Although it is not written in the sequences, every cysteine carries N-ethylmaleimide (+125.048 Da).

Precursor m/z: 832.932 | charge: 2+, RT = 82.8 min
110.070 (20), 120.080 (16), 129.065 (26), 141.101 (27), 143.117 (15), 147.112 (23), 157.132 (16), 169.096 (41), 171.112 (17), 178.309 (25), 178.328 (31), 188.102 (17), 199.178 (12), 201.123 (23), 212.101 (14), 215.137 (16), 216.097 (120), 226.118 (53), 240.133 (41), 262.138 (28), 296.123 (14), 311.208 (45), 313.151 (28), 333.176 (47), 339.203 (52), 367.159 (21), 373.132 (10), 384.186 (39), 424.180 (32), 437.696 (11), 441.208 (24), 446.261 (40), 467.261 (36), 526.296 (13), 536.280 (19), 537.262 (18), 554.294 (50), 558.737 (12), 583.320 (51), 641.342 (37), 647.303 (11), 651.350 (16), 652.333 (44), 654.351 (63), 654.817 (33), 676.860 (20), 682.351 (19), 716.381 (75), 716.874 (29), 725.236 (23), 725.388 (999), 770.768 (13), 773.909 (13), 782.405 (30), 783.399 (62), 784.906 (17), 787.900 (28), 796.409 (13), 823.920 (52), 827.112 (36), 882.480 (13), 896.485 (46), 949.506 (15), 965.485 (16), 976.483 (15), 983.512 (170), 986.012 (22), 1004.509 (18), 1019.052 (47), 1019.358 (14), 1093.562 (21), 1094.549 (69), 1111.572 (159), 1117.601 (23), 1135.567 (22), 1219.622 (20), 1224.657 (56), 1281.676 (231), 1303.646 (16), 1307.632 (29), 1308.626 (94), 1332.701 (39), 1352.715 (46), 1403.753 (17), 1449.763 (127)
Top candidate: TNPAGLQSLEAHLADK
P(correct): 99%
Mods: none | Chemical formula: C71H117N21O25 | Explained intensity: 80% | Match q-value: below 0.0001 | Precursor neutral mass: 1663.849 Da | Peptide ends: one end was not made by the enzyme
Annotated peaks: y14 2+ (725.39); y12 (1281.68); y9 (983.51); y10 (1111.57); y14 (1449.76); b2 (216.10); y14-H2O 2+ (716.38); y10-NH3 (1094.55); y6 (654.35); y7 (783.40); y11 (1224.66); int. PAG (226.12); int. PAGL (339.20); parent-H2O 2+ (823.92); y5 (583.32); b6 (554.29); y3 (333.18); y13 (1352.72); y8 (896.49); int. PA (169.10); y4 (446.26); b4 (384.19); b13 (1332.70); y12 2+ (641.34); int. PAGLQ (467.26); b5-NH3 (424.18); y15 2+ (782.41); y14-NH3 2+ (716.87); b3 (313.15); y2 (262.14); int. PA-CO (141.10); int. AG (129.07); b5 (441.21); y1 (147.11); int. SL (201.12); b4-NH3 (367.16); y10-H2O (1093.56); b12 (1219.62); immonium H (110.07); y13 2+ (676.86); b6-H2O (536.28); b7 (682.35); b6-NH3 (537.26); int. GL (171.11); a2 (188.10); int. GL-CO (143.12); int. NP (212.10); b3-NH3 (296.12); a6 (526.30); b9 (882.48)

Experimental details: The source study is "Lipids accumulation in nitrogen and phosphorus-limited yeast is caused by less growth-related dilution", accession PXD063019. Organisms in this study: Yarrowia lipolytica and Rhodotorula toruloides. Sample details: strain: IFO0880; material: cells; method: label-free data-dependent acquisition, Orbitrap Fusion Lumos. Protease used: trypsin. Fragmentation method: HCD.